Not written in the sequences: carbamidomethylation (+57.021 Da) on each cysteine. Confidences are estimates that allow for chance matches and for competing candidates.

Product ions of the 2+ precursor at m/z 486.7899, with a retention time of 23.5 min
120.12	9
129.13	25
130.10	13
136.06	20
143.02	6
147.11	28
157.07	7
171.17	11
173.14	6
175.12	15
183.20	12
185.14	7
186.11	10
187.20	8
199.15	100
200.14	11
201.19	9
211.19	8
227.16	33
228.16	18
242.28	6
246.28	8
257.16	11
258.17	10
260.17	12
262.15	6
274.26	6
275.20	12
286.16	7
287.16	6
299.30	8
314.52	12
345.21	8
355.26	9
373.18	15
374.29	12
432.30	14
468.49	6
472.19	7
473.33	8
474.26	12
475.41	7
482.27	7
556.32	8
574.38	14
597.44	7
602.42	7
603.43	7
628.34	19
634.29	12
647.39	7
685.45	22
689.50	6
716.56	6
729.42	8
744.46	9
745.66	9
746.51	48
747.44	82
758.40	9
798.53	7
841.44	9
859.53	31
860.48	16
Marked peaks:
| m/z | ion |
|---|---|
| 147.11 | y1 |
| 275.20 | y2 |
| 374.29 | y3 |
| 574.38 | y5 |
| 689.50 | y6 |
| 345.21 | y6 2+ |
| 746.51 | y7 |
| 859.53 | y8 |
| 227.16 | b2 |
| 129.13 | y1-H2O |
| 257.16 | y2-H2O |
| 556.32 | y5-H2O |
| 729.42 | y7-NH3 |
| 199.15 | a2 |
| 798.53 | a8 |
| 860.48 | y8 isotope |
Candidate: ILGDSIVQK
Confidence: very high
Modified residues: none | Chemical formula: C43H77N11O14 | Calculated monoisotopic mass: 971.5651 Da | Intensity explained: 40% | Cleavages seen: 7 of 8 | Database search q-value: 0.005

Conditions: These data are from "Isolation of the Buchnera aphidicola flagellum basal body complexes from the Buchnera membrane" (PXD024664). In terms of species, the sample is from Buchnera aphidicola str. APS (Acyrthosiphon pisum). Buchnera cells isolated from pea aphids, lysed (lysozyme, EDTA, Triton, DNase), pH 10, 5000g spins, 30,000g pellet in TET buffer; SDS-PAGE bands excised; C18 nanoLC-MS/MS on Orbitrap Fusion, HCD; SEQUEST/Proteome Discoverer. Digestion enzyme: trypsin. MS used: Orbitrap Fusion. Fragment tolerance: 0.5 m/z.